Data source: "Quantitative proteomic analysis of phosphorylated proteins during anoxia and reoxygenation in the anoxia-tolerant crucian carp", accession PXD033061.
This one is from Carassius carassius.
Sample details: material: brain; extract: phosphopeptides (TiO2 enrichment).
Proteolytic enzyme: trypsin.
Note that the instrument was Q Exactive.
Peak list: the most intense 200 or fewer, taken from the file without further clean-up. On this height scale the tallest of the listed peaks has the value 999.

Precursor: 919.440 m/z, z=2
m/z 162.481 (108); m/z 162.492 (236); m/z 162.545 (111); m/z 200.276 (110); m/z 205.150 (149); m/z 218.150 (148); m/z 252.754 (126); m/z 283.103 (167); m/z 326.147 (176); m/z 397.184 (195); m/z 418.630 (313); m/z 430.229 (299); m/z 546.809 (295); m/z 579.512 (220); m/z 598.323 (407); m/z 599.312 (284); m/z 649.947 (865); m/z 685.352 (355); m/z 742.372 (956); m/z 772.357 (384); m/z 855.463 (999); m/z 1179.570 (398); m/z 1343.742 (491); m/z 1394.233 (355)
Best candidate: AS(+79.97)GQAFEVILGSPAPDAK - confident, 99%
Modifications: phosphorylation on S2; Molecular formula: C78H125N20O29P; Calculated mass: 1836.8659 Da; Intensity explained: 54%; Bonds covered: 7 of 17; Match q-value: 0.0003; Precursor neutral mass: 1836.865 Da; Order not fixed by the main ion series: A1-A5, F6-I9, P13-A14, P15-D16, A17-K18
Annotation: 855.463 y9, 742.372 y8, 1343.742 y13, 598.323 y6, 772.357 b8-H3PO4, 685.352 y7, 430.229 y4, 397.184 b5-H3PO4, 326.147 b4-H3PO4, 218.150 y2